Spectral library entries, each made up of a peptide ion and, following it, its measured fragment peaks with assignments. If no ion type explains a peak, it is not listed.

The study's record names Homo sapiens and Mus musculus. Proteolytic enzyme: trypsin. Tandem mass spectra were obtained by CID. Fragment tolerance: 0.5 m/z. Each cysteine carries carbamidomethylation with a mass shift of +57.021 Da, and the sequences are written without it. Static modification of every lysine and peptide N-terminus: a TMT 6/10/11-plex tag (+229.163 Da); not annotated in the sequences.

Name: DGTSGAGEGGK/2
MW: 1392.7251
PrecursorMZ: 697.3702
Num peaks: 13
345.20 551 b1
376.20 132 y1
490.16 999 y3
503.13 209 b3
590.23 109 b4
647.07 327 b5
648.04 131 b5 M+1
676.32 402 y5
775.44 115 b7
804.36 140 y7
891.30 154 y8
904.41 323 b8
1049.35 207 y10
P(correct): 99%

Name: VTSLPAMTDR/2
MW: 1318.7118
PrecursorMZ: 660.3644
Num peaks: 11
329.19 154 b1
489.21 999 a3
517.21 199 b3
612.17 171 b4-H2O
630.13 647 b4
651.59 514 precursor-H2O²⁺
690.14 404 y6
798.41 149 b6
991.29 428 y9
992.24 199 y9 M+1
1145.37 350 b9
P(correct): 95%

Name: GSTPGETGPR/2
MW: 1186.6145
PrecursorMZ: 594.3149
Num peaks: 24
287.07 56 b1
312.20 84 y3-NH3
329.20 28 y3
355.99 336 b2-H2O
374.13 54 b2
413.06 45 y4-NH3
430.09 888 y4
431.07 214 y4 M+1
475.14 281 b3
476.16 29 b3 M+1
572.57 831 b4
585.47 413 precursor-H2O²⁺
629.20 39 b5
713.34 300 y7
730.31 127 a6
758.54 999 b6
814.23 34 y8
841.39 24 b7-H2O
859.36 130 b7
860.21 67 b7 M+1
898.32 55 b8-H2O
901.30 57 y9
916.24 137 b8
1013.30 38 b9
P(correct): 99%